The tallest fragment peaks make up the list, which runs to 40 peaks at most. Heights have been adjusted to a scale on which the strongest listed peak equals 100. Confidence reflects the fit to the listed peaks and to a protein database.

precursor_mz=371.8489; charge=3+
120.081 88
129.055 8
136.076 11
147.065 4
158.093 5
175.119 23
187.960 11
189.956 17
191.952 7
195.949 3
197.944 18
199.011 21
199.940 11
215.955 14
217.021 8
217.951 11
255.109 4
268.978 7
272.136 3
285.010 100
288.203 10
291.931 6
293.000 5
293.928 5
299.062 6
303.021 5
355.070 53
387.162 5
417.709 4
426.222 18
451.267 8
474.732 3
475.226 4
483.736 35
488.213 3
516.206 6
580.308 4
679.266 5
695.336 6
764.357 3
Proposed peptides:
- FDRDEYIR [0.99]
Modified residues: none
Chemical formula: C49H72N14O16
Calculated mass: 1112.5251 Da
Share of listed intensity explained: 40%
Bonds covered: 7 of 7
Stretches of unproven order: none
Fragment matches:
imm. F: 120.081
imm. Y: 136.076
y_1-NH3: 158.093
y_1: 175.119
y_2: 288.203
internal-DRD: 387.162
y_6-NH3(2+): 417.709
y_6(2+): 426.222
y_3: 451.267
y_7-H2O(2+): 474.732
y_7-NH3(2+): 475.226
y_7(2+): 483.736
internal-DRDE: 516.206
y_4: 580.308
y_5: 695.336

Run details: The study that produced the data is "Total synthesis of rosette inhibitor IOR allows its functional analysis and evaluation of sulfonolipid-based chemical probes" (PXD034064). Protein cleavage by trypsin.